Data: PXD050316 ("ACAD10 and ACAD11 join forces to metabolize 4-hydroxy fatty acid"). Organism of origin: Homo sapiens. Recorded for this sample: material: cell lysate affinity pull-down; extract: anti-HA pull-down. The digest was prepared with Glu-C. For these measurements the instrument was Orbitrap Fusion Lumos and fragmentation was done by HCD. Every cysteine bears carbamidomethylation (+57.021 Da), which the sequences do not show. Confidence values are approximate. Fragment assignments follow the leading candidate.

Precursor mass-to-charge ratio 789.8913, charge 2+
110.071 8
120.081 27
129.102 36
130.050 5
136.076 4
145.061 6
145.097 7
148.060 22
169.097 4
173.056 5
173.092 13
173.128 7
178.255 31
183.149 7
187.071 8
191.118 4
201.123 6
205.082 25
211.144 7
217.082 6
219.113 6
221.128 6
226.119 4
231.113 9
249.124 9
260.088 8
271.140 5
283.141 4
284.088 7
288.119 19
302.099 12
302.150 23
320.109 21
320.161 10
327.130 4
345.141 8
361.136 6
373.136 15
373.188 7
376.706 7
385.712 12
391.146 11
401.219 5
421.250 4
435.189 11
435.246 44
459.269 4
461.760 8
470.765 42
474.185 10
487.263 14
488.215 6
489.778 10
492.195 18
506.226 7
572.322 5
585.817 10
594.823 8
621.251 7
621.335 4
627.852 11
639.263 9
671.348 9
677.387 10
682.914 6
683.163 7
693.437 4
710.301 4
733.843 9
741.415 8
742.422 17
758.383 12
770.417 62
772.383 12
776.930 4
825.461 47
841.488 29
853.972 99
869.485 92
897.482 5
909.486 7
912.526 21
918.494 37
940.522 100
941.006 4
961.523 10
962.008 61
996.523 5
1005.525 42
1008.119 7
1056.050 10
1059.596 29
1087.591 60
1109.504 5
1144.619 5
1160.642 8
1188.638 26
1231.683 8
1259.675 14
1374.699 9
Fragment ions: y1 +E 148.060; y2 +G 205.082; y3 +D 320.109; y4 +A 391.146; y5 +T 492.195; y6 +F 639.263; y7 +A 710.301; b5 487.263; b7 +PS 671.348; b8 +V 770.417; b8(2+) 385.712; b9 +V 869.485; b9(2+) 435.246; b10 +A 940.522; b10(2+) 470.765; b11 +F 1087.591; b12 +T 1188.638; b12(2+) 594.823; b13 +A 1259.675; b14 +D 1374.699; y1-H2O 130.050; y2-H2O 187.071; y3-H2O 302.099; y4-H2O 373.136; y5-H2O 474.185; y6-H2O 621.251; b8-H2O(2+) 376.706; b10-H2O(2+) 461.760; b12-H2O(2+) 585.817; b13-H2O(2+) 621.335; a5 459.269; a8 742.422; a9 841.488; a10 912.526; a11 1059.596; a12 1160.642; a13 1231.683; internal DG-CO 145.061; internal TA-CO 145.097; internal DG 173.056; internal TA 173.092; internal AF-CO 191.118; internal AF 219.113; internal FT-CO 221.128; internal FT-H2O 231.113; internal FT 249.124; internal TAD 288.119; internal AFT-H2O 302.150; internal AFT 320.161; internal TADG 345.141; internal FTAD 435.189; Imm-F 120.081
Suggested sequence: GARTTPSVVAFTADGE - secure, 99%
Modifications: none; Molecular formula: C67H107N19O25; Monoisotopic mass: 1577.7686 Da; Explained intensity: 61%; Bond coverage: 10 of 15; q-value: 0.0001; Organism: Homo sapiens; Measured neutral mass: 1577.768 Da; Residues the ladder does not order: G1-T5, P6-S7